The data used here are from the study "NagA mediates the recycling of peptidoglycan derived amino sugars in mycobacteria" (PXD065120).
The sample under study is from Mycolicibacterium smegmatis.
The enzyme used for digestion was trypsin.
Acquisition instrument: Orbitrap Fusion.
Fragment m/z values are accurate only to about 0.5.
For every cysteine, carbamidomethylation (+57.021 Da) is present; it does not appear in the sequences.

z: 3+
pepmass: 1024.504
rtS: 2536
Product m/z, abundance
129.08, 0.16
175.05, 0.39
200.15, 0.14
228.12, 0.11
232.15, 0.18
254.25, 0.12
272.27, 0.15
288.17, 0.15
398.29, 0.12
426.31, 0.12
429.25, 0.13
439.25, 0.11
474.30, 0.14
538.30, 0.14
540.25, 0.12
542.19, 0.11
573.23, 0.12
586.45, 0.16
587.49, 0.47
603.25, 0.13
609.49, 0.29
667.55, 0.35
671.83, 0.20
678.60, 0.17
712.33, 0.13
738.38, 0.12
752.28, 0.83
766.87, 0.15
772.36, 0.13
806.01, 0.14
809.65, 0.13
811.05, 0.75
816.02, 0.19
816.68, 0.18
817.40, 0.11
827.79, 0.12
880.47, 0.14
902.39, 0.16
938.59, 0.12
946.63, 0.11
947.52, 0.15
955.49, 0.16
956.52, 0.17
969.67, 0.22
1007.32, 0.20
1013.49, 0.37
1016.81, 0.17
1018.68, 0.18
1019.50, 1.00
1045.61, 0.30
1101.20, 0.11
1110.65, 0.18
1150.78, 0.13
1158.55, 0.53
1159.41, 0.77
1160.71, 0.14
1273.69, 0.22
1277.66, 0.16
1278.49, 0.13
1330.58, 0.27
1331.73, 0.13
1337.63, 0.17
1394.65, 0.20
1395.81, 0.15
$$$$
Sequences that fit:
* QVAGYTHPTSGTIKFEGHDVHAEYASLR (90%)
Molecular formula: C136H203N39O43
Explained intensity: 26%
Cleavages seen: 12 of 27
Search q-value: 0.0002
Measured neutral mass: 3070.490 Da
Fragment matches: 175.05 y1, 200.15 a2, 228.12 b2, 288.17 y2, 429.25 y4-NH3, 603.25 b6-NH3, 609.49 y5, 738.38 y6, 809.65 y7, 816.02 y14 2+, 946.63 y8, 947.52 b18-H2O 2+, 955.49 b9, 956.52 b18 2+, 1018.68 prec-H2O 3+, 1045.61 y9, 1158.55 y21 2+, 1160.71 y10, 1337.63 y12-NH3